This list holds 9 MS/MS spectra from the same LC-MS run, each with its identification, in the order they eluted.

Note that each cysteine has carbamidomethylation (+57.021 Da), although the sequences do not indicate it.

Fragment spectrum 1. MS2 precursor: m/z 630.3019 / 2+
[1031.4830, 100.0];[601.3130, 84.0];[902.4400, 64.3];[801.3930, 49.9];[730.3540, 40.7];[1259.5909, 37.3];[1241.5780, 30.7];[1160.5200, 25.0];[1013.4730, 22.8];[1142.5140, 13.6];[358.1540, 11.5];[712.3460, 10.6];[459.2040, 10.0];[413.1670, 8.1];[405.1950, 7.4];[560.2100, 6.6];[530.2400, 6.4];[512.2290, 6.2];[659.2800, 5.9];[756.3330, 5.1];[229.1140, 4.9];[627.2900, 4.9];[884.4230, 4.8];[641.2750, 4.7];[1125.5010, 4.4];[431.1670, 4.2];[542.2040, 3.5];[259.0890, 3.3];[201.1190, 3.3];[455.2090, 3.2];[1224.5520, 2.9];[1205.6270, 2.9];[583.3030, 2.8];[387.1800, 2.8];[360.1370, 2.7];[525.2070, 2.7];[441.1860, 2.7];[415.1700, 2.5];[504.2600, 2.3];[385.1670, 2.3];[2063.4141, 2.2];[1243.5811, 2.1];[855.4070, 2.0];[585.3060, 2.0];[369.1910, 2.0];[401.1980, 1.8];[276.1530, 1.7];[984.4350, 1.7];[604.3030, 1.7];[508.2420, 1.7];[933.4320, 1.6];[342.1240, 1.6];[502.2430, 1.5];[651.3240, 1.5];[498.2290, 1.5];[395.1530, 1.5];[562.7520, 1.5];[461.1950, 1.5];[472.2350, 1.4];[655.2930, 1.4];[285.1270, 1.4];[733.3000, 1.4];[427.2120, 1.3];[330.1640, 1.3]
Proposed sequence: VEETAEPVEEK - 99%
Theoretical neutral mass: 1258.5929 Da
From protein: PH domain-containing protein (PDIGIT_LOCUS1095, A0A9W4U303)
Order taken from the database: E10-K11
Fragment ions:
a2	201.1190
b2	229.1140
internal-EE	259.0890
y2	276.1530
a3	330.1640
internal-EET-18	342.1240
b3	358.1540
internal-EET	360.1370
y3-18	387.1800
y7^2	401.1980
y3	405.1950
b4-18	441.1860
internal-EPVE	455.2090
b4	459.2040
a5	502.2430
y4	504.2600
b5-18	512.2290
b5	530.2400
y5-18	583.3030
y5	601.3130
b6-18	641.2750
b6	659.2800
y6-18	712.3460
y6	730.3540
b7	756.3330
y7	801.3930
b8	855.4070
y8-18	884.4230
y8	902.4400
b9	984.4350
y9-18	1013.4730
y9	1031.4830
y10-18	1142.5140
y10	1160.5200
prec	1259.5909

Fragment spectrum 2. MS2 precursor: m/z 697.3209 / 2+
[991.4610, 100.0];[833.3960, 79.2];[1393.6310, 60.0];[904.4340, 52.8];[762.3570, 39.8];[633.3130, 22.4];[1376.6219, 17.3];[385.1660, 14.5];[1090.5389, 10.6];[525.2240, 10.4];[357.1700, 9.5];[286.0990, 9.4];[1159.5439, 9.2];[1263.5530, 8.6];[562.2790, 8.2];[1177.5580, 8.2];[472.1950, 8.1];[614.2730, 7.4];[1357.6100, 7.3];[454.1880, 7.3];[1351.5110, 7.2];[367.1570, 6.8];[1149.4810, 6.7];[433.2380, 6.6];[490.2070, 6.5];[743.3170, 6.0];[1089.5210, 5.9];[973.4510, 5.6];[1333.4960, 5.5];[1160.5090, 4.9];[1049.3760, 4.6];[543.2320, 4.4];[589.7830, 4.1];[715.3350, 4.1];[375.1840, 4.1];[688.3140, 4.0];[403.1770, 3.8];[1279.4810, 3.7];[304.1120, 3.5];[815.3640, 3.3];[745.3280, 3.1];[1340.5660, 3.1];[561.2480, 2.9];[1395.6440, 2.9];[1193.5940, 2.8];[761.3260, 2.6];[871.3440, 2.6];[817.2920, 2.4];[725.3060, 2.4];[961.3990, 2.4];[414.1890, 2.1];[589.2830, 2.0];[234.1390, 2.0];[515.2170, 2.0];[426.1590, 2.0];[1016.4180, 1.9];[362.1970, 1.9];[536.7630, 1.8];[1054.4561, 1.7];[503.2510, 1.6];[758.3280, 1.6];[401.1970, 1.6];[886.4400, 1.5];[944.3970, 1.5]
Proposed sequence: ESSVSAAEAEAQSK - 99%
Theoretical neutral mass: 1392.6369 Da
From protein: Cell polarity protein (PDIGIT_LOCUS10827, A0A9W4XN58)
Order taken from the database: E1-S2, S13-K14
Fragment ions:
y2	234.1390
b3-18	286.0990
b3	304.1120
y3	362.1970
a4	375.1840
b4-18	385.1660
b4	403.1770
y4	433.2380
b5-18	472.1950
b5	490.2070
y11-18^2	536.7630
b6-18	543.2320
b6	561.2480
y5	562.2790
y12^2	589.2830
b7-18	614.2730
y6	633.3130
prec-18^2	688.3140
b8-18	743.3170
y7-17	745.3280
b8	761.3260
y7	762.3570
y8	833.3960
y9	904.4340
b10	961.3990
y10-18	973.4510
y10	991.4610
y11	1090.5389
y12-18	1159.5439
b12	1160.5090
y12	1177.5580
prec	1393.6310

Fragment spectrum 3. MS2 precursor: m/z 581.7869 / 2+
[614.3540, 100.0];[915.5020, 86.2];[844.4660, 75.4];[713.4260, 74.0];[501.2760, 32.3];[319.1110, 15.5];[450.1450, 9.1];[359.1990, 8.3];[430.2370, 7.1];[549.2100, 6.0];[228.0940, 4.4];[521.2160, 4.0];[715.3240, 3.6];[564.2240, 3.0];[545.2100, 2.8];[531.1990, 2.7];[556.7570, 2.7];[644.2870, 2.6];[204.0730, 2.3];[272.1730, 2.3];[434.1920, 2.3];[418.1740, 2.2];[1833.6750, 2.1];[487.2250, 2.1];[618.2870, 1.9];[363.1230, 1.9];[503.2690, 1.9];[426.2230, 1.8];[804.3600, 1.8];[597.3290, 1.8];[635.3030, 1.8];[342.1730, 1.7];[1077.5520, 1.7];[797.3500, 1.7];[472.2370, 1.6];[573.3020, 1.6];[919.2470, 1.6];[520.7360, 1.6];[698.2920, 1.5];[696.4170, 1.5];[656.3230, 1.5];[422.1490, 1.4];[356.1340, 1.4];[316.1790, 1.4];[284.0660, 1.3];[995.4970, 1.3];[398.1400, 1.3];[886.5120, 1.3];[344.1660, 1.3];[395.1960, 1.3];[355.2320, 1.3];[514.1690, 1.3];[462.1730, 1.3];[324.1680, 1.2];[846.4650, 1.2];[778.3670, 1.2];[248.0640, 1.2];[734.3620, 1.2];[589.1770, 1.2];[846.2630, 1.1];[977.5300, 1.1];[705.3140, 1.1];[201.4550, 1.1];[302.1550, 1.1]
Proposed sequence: SCAMVLAASPR - 99%
Theoretical neutral mass: 1161.5634 Da
From protein: tRNA-binding domain-containing protein (PDIGIT_LOCUS1919, A0A9W4XHN4)
Order taken from the database: S1-C2, P10-R11
Fragment ions:
b2	248.0640
y2	272.1730
b3	319.1110
y3-17	342.1730
internal-VLAA	355.2320
y3	359.1990
a4	422.1490
y4	430.2370
b4	450.1450
y5	501.2760
a5	521.2160
b5-18	531.1990
b5	549.2100
y6-17	597.3290
y6	614.3540
b6-18	644.2870
y7	713.4260
b7-18	715.3240
b8	804.3600
y8	844.4660
y9	915.5020

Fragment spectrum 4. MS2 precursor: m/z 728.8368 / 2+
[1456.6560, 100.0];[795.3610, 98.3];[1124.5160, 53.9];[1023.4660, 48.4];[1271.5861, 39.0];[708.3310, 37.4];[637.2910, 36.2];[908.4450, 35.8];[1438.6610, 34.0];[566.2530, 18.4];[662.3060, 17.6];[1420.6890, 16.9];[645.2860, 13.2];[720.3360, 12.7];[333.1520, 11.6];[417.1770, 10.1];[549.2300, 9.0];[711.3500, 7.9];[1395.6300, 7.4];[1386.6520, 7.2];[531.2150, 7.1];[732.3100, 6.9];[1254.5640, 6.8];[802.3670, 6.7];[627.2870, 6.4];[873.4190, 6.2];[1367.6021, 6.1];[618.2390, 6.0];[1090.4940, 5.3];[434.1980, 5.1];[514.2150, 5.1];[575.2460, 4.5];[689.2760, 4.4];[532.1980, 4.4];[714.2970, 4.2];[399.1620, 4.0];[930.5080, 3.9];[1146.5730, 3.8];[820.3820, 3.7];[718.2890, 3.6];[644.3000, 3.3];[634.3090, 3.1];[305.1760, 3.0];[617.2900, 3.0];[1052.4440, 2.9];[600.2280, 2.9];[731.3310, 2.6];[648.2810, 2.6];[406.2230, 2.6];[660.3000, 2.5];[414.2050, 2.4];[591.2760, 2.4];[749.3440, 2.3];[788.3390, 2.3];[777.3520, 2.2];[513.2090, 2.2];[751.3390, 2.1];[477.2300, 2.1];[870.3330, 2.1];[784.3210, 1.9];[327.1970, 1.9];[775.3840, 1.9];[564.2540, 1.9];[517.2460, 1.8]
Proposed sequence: ANFTDLSAACTTGK - 99%
Theoretical neutral mass: 1455.6664 Da
From protein: Uncharacterized protein (PDIGIT_LOCUS920, A0A9W4XJZ1)
Order taken from the database: A1-N2, T12-K14
Fragment ions:
y3	305.1760
b3	333.1520
y4	406.2230
b4-17	417.1770
b4	434.1980
internal-FTDL	477.2300
b5-18	531.2150
b5-17	532.1980
b5	549.2300
y5	566.2530
y12-18^2	627.2870
a6	634.3090
y6	637.2910
b6-18	644.3000
b6-17	645.2860
b6	662.3060
y7	708.3310
prec-17^2	720.3360
b7-18	731.3310
b7-17	732.3100
b7	749.3440
y8-18	777.3520
y8	795.3610
b8-18	802.3670
b8	820.3820
b9-18	873.4190
y9	908.4450
y10	1023.4660
y11	1124.5160
y12-17	1254.5640
y12	1271.5861
y13-18	1367.6021
prec	1456.6560

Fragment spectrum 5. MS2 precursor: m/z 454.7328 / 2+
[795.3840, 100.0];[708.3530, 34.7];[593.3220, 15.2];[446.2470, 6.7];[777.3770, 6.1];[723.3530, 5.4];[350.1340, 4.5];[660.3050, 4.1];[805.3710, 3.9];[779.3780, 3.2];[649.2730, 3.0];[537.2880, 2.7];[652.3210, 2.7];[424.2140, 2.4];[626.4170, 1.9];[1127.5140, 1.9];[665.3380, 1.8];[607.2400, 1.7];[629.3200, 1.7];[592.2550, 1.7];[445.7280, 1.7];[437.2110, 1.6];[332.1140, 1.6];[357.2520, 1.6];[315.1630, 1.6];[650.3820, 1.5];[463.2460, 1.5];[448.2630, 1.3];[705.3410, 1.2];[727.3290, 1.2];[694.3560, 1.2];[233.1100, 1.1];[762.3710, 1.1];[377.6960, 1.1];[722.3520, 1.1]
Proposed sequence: ISDFLEGK - 99%
Theoretical neutral mass: 907.4651 Da
From protein: Dipeptidyl peptidase 3 (PDIGIT_LOCUS610, A0A9W4U3P8)
Order taken from the database: F4-E6, G7-K8
Fragment ions:
y3-18	315.1630
internal-SDF	350.1340
prec-18^2	445.7280
y5	593.3220
b6	705.3410
y6	708.3530
y7-18	777.3770
y7	795.3840

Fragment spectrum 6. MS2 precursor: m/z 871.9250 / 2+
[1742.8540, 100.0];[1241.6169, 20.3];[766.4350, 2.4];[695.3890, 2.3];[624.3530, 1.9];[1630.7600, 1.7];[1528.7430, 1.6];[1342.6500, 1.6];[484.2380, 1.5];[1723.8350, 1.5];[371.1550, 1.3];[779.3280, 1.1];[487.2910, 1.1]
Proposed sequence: ITDATPACFAAHVNVR - 90%
Theoretical neutral mass: 1741.8570 Da
From protein: Alkaline phosphatase (PDIGIT_LOCUS8056, A0A9W4UF01)
Order taken from the database: I1-T2, D3-A4, P6-F9, V13-R16
Fragment ions:
b5-18	484.2380
y4	487.2910
y5	624.3530
y6	695.3890
y7	766.4350
y11	1241.6169
y12	1342.6500
y14	1528.7430
prec	1742.8540

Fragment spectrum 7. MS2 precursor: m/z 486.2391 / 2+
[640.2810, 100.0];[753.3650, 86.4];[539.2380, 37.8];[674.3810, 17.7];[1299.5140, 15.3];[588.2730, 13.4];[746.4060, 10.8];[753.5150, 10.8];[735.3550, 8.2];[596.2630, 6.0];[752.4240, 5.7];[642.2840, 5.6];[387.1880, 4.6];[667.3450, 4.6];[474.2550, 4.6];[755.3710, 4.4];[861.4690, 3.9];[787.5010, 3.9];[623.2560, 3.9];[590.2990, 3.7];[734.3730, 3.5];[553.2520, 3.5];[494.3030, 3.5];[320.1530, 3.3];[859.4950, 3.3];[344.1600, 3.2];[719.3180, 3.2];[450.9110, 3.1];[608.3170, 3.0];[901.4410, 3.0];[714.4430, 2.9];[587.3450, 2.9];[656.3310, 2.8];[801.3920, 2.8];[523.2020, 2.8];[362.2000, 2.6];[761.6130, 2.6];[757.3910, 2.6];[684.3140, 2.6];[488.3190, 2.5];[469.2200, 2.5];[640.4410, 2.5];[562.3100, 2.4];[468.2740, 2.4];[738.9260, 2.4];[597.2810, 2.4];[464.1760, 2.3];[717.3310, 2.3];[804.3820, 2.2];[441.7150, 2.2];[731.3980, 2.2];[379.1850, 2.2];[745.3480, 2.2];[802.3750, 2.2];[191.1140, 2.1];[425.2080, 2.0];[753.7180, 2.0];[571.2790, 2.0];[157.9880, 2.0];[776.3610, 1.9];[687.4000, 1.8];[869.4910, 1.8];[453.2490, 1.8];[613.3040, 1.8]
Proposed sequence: AFLTGCFR - 90%
Theoretical neutral mass: 970.4695 Da
From protein: Cytochrome b5 heme-binding domain-containing protein (PDIGIT_LOCUS9640, A0A9W4UK74)
Order taken from the database: A1-F2, G5-R8
Fragment ions:
y7-18^2	441.7150
y4	539.2380
y5-17	623.2560
y5	640.2810
y6-18	735.3550
y6	753.3650

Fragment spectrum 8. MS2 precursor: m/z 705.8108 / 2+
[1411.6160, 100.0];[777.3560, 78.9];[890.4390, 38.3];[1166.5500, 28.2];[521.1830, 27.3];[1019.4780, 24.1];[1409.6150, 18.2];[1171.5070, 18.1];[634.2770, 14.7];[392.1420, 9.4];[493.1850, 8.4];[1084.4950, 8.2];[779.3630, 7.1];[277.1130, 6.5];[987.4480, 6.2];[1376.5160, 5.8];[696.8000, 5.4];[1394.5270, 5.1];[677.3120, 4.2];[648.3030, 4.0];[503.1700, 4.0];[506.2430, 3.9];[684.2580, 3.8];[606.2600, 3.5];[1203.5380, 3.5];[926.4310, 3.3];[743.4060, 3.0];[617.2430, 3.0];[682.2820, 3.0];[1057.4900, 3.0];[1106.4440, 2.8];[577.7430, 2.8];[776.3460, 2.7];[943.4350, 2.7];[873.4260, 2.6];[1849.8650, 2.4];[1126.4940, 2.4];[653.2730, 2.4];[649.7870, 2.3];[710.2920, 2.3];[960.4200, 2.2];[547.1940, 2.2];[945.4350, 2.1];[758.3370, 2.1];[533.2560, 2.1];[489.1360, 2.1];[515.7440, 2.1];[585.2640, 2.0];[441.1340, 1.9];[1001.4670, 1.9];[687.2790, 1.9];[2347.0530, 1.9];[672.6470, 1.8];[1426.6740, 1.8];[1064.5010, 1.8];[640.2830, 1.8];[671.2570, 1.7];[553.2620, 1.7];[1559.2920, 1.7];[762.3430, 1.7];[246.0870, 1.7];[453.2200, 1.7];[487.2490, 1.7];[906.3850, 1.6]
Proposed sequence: DEFEIAAEETEK - 99%
Theoretical neutral mass: 1409.6198 Da
From protein: Uncharacterized protein (PDIGIT_LOCUS8722, A0A9W4UIJ0)
Order taken from the database: E9-K12
Fragment ions:
b3	392.1420
b4-18	503.1700
y4	506.2430
b4	521.1830
y11^2	648.3030
prec-18^2	696.8000
b7-18	758.3370
b7	776.3460
y7	777.3560
y8	890.4390
y9-18	1001.4670
y9	1019.4780
y10	1166.5500

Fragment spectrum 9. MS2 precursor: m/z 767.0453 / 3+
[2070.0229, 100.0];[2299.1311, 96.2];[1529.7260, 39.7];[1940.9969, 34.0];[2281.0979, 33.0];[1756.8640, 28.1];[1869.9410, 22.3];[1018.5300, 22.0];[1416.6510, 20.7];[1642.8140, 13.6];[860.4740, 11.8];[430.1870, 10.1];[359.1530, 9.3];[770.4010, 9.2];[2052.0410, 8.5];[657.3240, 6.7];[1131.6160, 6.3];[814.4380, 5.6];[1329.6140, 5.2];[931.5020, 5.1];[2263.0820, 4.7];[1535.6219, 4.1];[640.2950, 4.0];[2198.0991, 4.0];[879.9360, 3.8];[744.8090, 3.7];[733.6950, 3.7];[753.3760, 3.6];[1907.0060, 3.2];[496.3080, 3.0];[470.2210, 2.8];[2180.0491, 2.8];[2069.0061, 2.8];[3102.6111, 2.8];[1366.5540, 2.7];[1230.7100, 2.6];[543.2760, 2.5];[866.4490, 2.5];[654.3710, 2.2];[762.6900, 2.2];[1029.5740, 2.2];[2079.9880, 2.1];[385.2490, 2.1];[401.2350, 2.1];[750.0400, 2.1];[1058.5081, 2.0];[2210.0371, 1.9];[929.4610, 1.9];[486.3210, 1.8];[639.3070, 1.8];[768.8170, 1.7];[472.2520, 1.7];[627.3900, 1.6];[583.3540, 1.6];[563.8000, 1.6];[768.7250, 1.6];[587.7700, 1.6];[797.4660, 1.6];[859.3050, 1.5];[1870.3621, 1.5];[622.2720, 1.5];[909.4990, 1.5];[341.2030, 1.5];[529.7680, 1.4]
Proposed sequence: TQEALNILSGVDEDGDEKPLR - 99%
Theoretical neutral mass: 2298.1339 Da
From protein: Sec63-domain-containing protein (PDIGIT_LOCUS2232, A0A9W4U6D7)
Order taken from the database: G10-D12, G15-K18, P19-R21
Fragment ions:
b3	359.1530
y3	385.2490
b4	430.1870
internal-DEKP	470.2210
b5	543.2760
b6-18	639.3070
b6-17	640.2950
b6	657.3240
b7-17	753.3760
b7	770.4010
y7	814.4380
b8-17	866.4490
y8	929.4610
y9	1058.5081
y12	1329.6140
y13	1416.6510
y14	1529.7260
y15	1642.8140
y16	1756.8640
y17	1869.9410
y18	1940.9969
y19-18	2052.0410
y19	2070.0229
y20-18	2180.0491
y20	2198.0991
prec	2299.1311
Probable co-eluting peptide: LSTVLSAPTLTVSDK (2+, m/z 766.43): b4 401.2350, y9 931.5020, y10 1018.5300, y11 1131.6160

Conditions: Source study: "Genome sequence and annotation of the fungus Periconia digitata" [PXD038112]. This sample is of Periconia digitata origin. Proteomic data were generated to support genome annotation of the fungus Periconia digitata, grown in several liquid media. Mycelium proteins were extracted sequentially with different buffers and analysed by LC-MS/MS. Recorded for this sample: strain: Y3 (CNCM I-4278); material: mycelium. The proteins underwent trypsin digestion. Recorded on timsTOF Pro.